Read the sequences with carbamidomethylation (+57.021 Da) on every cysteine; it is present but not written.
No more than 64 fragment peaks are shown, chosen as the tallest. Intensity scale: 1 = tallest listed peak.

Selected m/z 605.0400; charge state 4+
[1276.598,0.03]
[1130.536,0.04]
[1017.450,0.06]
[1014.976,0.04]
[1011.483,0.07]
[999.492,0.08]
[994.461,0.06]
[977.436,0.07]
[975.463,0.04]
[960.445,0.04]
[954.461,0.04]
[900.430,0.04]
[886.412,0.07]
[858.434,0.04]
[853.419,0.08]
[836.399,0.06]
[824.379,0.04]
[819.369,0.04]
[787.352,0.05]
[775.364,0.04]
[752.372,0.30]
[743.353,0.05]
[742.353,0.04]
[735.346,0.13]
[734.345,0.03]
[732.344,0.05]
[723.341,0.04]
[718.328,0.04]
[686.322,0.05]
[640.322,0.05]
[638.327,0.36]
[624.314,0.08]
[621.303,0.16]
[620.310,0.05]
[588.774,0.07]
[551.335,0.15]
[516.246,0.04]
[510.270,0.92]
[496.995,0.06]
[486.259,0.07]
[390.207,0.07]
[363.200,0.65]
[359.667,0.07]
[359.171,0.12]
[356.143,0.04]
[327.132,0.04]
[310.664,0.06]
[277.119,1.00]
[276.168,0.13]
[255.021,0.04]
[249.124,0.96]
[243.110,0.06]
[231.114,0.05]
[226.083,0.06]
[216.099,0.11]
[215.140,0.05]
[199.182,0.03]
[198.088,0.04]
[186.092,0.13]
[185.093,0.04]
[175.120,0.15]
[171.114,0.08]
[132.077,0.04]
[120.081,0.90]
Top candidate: FELGSSSIAHM[+15.9949]VMGTTNQFSTR
Chance of being right: 50%
Alternatives: FELGSSSIAHMVM[+15.9949]GTTNQFSTR, probability 45%
Positional isomers that this scan does not fully resolve.
Protein: Endoplasmic reticulum aminopeptidase 1 (ERAP1, Q9NZ08) | Organism: Homo sapiens | Precursor neutral mass: 2416.131 Da
Peak identities for the leading candidate: 120.081 is imm(F), 171.114 is int. LG, 175.120 is y1, 198.088 is int. TN-18, 216.099 is int. TN, 243.110 is int. NQ, 249.124 is a2, 276.168 is y2, 277.119 is b2, 310.664 is y5-18(2+), 363.200 is y3, 390.207 is b3, 510.270 is y4, 516.246 is b5-18, 588.774 is b11(2+), 621.303 is y11(2+), 638.327 is y5, 723.341 is b14-18(2+), 732.344 is b14(2+), 735.346 is y6-17, 752.372 is y6, 824.379 is b16-18(2+), 836.399 is y7-17, 853.419 is y7, 954.461 is y8, 994.461 is y9-17, 1011.483 is y9

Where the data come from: The specimen is from Homo sapiens. Enzymatic digestion was performed using trypsin. Fragmentation by HCD.